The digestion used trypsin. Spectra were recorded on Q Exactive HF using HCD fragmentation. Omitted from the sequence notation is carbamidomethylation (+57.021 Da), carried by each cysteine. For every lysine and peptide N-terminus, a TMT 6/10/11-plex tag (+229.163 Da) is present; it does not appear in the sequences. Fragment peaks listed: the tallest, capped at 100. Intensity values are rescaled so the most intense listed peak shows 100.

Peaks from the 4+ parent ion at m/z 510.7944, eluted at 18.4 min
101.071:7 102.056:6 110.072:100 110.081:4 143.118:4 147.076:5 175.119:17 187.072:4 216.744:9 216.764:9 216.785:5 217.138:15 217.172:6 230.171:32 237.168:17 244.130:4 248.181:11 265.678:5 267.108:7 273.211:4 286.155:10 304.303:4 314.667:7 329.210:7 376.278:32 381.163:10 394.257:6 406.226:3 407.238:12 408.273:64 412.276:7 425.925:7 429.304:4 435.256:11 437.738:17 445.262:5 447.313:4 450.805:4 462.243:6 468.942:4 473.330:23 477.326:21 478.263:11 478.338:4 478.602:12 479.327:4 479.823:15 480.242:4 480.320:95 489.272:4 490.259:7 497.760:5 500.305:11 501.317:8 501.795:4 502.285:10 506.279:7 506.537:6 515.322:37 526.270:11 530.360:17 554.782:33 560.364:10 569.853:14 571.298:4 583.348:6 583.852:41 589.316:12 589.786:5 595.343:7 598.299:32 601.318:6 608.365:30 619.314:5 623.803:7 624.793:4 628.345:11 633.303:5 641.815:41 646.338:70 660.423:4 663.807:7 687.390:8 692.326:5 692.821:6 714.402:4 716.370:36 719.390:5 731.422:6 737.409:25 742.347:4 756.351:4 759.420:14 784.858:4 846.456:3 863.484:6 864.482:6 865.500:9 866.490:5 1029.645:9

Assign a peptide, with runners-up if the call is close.
KAEIEHHEMTK
How sure: confident

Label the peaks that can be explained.
376.28: y1
477.33: y2
608.37: y3
737.41: y4
437.74: y5++
394.26: b3++
450.81: b4++
1029.65: b5
515.32: b5++
583.85: b6++
435.26: b7+++
719.39: y4-H2O
497.76: y6-NH3++
506.54: p-NH3++++
102.06: immonium E
110.07: immonium H
230.17: intact tag

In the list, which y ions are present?
y1, y2, y3, y4 and y5.